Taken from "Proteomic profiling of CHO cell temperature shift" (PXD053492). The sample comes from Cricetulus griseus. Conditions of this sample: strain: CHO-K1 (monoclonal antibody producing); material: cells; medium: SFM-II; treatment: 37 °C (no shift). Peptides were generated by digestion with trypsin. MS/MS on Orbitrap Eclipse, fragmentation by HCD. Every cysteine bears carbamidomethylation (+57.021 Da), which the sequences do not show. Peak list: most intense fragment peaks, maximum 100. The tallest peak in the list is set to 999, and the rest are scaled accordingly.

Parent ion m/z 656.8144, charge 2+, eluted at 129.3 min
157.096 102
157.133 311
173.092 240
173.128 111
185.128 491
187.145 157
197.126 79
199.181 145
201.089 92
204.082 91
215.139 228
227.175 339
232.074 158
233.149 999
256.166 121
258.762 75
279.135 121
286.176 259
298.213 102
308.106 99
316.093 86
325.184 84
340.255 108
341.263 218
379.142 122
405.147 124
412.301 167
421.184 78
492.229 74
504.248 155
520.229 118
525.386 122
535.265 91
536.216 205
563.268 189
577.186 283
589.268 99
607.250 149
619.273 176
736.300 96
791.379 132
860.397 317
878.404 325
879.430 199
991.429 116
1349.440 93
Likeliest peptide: LAACFLDSMATL
Probability correct: 0.99
Not ruled out: -
Mods: only the fixed ones | Chemical formula: C57H93N13O18S2 | Calculated monoisotopic mass: 1311.6203 Da | Share of listed intensity explained: 62% | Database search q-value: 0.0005 | Specificity: one end was not made by the enzyme
Fragment assignments:
157.133,a2
173.092,int(AT)
185.128,b2
204.082,int(AC-CO)
215.139,y2-H2O
232.074,int(AC)
233.149,y2
256.166,b3
286.176,y3-H2O
308.106,int(CF)
379.142,int(ACF)
405.147,int(DSMA)
492.229,int(ACFL)
504.248,y5-H2O
536.216,int(CFLD)
563.268,b5
619.273,y6-H2O
791.379,b7
860.397,b8-H2O
878.404,b8
879.430,y8-H2O
991.429,b9-H2O